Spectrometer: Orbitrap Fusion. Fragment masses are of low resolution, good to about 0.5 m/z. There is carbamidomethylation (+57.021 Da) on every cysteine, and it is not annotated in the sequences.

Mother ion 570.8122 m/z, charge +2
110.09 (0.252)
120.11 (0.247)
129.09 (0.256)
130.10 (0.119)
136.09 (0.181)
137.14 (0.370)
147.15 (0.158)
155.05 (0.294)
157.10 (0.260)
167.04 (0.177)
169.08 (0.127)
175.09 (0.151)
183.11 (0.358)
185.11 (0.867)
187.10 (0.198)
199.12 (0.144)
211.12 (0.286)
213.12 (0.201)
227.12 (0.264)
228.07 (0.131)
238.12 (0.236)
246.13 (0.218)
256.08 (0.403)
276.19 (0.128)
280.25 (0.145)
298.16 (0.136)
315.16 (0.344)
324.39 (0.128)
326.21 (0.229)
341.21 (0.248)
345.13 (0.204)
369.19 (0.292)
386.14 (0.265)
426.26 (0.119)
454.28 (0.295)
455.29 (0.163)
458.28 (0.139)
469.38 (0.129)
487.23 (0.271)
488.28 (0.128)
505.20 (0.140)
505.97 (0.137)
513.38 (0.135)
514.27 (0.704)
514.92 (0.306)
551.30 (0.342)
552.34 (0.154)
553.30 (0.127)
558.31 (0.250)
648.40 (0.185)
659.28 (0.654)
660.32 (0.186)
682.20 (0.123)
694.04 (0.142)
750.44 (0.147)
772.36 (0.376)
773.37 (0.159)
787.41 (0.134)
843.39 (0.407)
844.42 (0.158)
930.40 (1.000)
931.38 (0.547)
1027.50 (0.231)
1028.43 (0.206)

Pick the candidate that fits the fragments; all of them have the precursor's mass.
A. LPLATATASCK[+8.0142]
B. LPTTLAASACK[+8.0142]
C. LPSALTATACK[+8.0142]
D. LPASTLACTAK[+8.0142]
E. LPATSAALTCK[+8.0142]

(C)
b and y ion matches: 7 for A, 7 for B, 14 for C, 9 for D and 6 for E.

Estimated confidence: almost certain, 99%
Annotated peaks: {"y1": 155.05, "y2": 315.16, "y3": 386.14, "y4": 487.23, "y5": 558.31, "y6": 659.28, "y7": 772.36, "y8": 843.39, "y9": 930.40, "y10": 1027.50, "y10^2": 514.27, "b2": 211.12, "b3": 298.16, "b4": 369.19, "y1-H2O": 137.14, "a2": 183.11, "a4": 341.21, "a5": 454.28, "y6+i": 660.32, "y7+i": 773.37, "y8+i": 844.42, "y9+i": 931.38}